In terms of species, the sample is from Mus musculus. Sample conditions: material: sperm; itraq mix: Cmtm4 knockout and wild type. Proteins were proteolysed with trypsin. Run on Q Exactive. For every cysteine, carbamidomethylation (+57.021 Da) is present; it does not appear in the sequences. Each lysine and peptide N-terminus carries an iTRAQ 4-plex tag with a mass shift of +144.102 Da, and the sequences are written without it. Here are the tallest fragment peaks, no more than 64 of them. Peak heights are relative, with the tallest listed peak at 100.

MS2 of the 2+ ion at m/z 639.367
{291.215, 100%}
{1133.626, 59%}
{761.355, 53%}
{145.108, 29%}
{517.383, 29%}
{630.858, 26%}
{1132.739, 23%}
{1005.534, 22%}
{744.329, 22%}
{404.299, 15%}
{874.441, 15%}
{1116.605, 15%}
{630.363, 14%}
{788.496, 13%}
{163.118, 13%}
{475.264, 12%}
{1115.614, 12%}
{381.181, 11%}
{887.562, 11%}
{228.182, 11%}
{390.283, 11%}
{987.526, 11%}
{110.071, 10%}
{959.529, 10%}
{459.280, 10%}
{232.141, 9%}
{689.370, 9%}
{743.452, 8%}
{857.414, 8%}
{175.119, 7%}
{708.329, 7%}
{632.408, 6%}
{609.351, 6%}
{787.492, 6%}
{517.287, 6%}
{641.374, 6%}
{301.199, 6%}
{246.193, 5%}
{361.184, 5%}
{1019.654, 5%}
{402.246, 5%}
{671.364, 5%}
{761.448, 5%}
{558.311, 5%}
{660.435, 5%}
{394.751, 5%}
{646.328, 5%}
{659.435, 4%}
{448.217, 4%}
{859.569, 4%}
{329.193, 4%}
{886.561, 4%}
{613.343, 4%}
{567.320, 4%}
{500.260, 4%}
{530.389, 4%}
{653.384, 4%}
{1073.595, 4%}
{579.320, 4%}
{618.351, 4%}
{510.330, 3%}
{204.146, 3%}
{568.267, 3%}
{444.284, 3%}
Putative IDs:
* SEREDLIK: 99%
Theoretical neutral mass: 1276.7231 Da
Bond coverage: 7 of 7
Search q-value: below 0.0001
Protein match: Cytochrome c, testis-specific (Cyct, P00015)
Protein positions: 90-97
Taxon: Mus musculus
Observed mass: 1276.719 Da
Order not fixed by the main ion series: none
Ion assignments: 145.108 whole tag; 204.146 a1+; 232.141 b1+; 291.215 y1+; 361.184 b2+; 381.181 b5++; 404.299 y2+; 459.280 y6++; 500.260 b3-NH3+; 517.287 b3+; 517.383 y3+; 630.363 parent-H2O++; 630.858 parent-NH3++; 632.408 y4+; 646.328 b4+; 744.329 b5-NH3+; 761.355 b5+; 761.448 y5+; 857.414 b6-NH3+; 874.441 b6+; 959.529 a7+; 987.526 b7+